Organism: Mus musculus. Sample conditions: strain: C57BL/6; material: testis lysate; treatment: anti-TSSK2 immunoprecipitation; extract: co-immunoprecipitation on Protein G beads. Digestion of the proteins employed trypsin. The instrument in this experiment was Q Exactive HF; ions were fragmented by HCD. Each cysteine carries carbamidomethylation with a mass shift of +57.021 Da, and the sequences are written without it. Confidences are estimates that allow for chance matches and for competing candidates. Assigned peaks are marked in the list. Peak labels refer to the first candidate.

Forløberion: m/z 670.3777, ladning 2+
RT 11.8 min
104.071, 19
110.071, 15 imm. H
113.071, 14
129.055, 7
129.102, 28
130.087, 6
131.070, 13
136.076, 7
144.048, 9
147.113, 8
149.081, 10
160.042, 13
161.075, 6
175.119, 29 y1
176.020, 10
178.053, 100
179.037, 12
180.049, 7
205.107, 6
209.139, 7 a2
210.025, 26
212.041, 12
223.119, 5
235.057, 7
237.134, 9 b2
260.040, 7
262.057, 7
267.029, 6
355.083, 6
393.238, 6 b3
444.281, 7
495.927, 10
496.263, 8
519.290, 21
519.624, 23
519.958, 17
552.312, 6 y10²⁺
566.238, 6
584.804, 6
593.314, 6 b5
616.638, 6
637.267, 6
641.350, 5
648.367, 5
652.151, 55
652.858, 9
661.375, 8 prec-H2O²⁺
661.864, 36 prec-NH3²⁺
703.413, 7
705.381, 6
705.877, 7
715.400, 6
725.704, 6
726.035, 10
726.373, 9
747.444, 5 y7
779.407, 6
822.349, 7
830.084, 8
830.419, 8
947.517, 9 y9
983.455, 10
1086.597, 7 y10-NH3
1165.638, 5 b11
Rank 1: HVRAEALSSTLR, probability 90%
Formula: C56H98N20O18
Calculated monoisotopic mass: 1338.7368 Da
Precursor mass error: +3.0 ppm
Observed mass: 1338.741 Da
Residues whose order the peaks leave open: H1-V2, A4-E5, A6-L11